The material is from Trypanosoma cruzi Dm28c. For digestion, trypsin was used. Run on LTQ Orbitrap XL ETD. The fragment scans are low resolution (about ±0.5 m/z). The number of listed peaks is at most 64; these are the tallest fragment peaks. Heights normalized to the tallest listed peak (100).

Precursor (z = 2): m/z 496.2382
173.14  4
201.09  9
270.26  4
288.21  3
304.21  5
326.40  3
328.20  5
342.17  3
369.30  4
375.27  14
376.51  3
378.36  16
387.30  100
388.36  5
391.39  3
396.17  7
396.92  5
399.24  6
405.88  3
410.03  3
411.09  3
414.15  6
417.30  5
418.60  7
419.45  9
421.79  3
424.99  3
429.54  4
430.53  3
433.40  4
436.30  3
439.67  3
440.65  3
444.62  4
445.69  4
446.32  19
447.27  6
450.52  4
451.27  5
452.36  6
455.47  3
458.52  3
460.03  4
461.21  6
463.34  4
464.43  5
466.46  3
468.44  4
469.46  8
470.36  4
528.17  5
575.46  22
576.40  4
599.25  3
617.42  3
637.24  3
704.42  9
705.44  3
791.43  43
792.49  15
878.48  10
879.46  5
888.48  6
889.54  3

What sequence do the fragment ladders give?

Precursor m/z 496.2382 at 2+ works out to 990.462 Da neutral mass.

y series read C-terminus first; origin at water plus a proton (19.018):
y2 304.21: +285.19 = maybe E + R, or V + W; order not shown
y3 375.27: +71.06 = A
y4 446.32: +71.05 = A
y5 575.46: +129.14 = E
y6 704.42: +128.96 = E
y7 791.43: +87.01 = S
y8 878.48: +87.05 = S
Final y -> MH+: 112.99 = L/I

b series, N-terminal end first, starting from the mass of a proton (1.007):
b2 201.09: +200.08 = maybe A + E, or L/I + S, or T + V; order not shown
b3 288.21: +87.12 = S
b4 417.30: +129.09 = E
b6 617.42: +200.12 = maybe A + E, or L/I + S, or T + V; order not shown
Last b ion to whole peptide (MH+, less water): 356.04 = unidentified residues

What the steps support is LSSEEAA[285.19]; they leave the rest open. Leu and Ile weigh the same, so both are written L.

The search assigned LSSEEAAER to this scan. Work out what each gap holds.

- ER: calculated 285.144, observed 285.19
The peptide's calculated mass is 990.462 Da.

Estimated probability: 99%
Labelled peaks: 304.21 [y2], 375.27 [y3], 446.32 [y4], 575.46 [y5], 704.42 [y6], 791.43 [y7], 878.48 [y8], 201.09 [b2], 288.21 [b3], 417.30 [b4], 617.42 [b6], 387.30 [y7-18^2], 270.26 [b3-18], 399.24 [b4-18], 599.25 [b6-18], 173.14 [a2], 447.27 [y4 iso1], 576.40 [y5 iso1], 705.44 [y6 iso1], 792.49 [y7 iso1], 879.46 [y8 iso1]